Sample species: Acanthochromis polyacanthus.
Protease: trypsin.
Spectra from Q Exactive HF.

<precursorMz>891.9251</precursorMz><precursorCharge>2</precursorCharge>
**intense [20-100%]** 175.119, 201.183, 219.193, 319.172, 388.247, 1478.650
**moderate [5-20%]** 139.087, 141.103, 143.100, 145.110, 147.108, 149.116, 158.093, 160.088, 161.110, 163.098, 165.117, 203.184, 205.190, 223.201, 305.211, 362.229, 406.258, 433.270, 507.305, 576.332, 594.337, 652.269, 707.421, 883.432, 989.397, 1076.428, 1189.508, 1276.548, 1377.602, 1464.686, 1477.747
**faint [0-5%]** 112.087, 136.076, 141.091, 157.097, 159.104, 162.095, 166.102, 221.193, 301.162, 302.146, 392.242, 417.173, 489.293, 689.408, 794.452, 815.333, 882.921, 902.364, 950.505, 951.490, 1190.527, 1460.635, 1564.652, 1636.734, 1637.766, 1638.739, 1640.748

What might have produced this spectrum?
(+304.21)-TTSLSSSYSMDGSR - 0.99

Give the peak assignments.
imm. R-NH3 (112.09); imm. Y (136.08); y1-NH3 (158.09); y1 (175.12); y3-H2O (301.16); y3-NH3 (302.15); tag ion (305.21); y3 (319.17); b1 (406.26); y4-NH3 (417.17); b2-H2O (489.29); b2 (507.31); b3-H2O (576.33); b3 (594.34); y6 (652.27); b4-H2O (689.41); b4 (707.42); b5 (794.45); y7 (815.33); p-H2O(2+) (882.92); y8 (902.36); b7-H2O (950.51); y9 (989.40); y10 (1076.43); y11 (1189.51); y12 (1276.55); y13 (1377.60); b11 (1464.69)